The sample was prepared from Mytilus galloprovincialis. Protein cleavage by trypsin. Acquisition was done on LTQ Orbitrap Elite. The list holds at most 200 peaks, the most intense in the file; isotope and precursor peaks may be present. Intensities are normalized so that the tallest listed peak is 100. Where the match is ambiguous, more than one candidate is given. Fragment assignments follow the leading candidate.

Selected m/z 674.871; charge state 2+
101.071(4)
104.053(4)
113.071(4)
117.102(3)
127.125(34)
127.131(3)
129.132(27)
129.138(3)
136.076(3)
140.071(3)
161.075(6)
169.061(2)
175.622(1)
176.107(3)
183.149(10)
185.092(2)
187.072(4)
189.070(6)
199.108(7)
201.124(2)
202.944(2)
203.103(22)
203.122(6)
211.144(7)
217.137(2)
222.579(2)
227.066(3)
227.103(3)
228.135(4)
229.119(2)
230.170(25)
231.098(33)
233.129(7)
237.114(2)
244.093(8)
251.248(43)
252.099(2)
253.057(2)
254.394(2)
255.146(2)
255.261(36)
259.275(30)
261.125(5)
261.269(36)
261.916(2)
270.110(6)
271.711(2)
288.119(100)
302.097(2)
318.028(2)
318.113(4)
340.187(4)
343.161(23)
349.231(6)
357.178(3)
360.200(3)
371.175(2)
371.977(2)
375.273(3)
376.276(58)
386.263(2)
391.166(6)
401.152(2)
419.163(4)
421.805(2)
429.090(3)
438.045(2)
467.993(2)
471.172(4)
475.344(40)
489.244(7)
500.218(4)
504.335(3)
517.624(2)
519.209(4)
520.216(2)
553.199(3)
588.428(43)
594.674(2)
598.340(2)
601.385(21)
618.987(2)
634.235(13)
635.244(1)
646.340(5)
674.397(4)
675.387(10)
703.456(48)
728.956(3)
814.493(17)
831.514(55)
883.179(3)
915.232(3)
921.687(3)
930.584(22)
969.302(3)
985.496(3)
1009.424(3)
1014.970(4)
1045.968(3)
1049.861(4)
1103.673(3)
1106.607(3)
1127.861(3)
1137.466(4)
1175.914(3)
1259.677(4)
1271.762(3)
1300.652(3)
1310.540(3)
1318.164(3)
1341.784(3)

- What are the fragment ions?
  376.276 (y1), 475.344 (y2), 588.428 (y3), 703.456 (y4), 831.514 (y5), 930.584 (y6), 231.098 (b2), 288.119 (b3), 419.163 (b4), 814.493 (y5-NH3), 270.110 (b3-H2O), 401.152 (b4-H2O), 500.218 (b5-H2O), 203.103 (a2), 391.166 (a4), 161.075 (GM-CO internal), 169.061 (EG-H2O internal), 187.072 (EG internal), 189.070 (GM internal), 201.124 (DL-CO internal), 228.135 (VQ internal), 229.119 (DL internal), 244.093 (QD internal), 318.113 (EGM internal), 343.161 (VQD internal), 357.178 (QDL internal), 101.071 (imm. Q), 104.053 (imm. M), 230.170 (cleaved tag), 127.125 (reporter), 127.131 (reporter), 129.132 (reporter), 129.138 (reporter)

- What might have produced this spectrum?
  TEGMVQDLVK[TMT6plex]
Match confidence: almost certain, 99%

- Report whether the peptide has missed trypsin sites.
  There are none.

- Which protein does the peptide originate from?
  U-box domain-containing protein (MGAL_10B000890, A0A8B6HT10), residues 692 to 701; it is shared, with other genes numbering 1.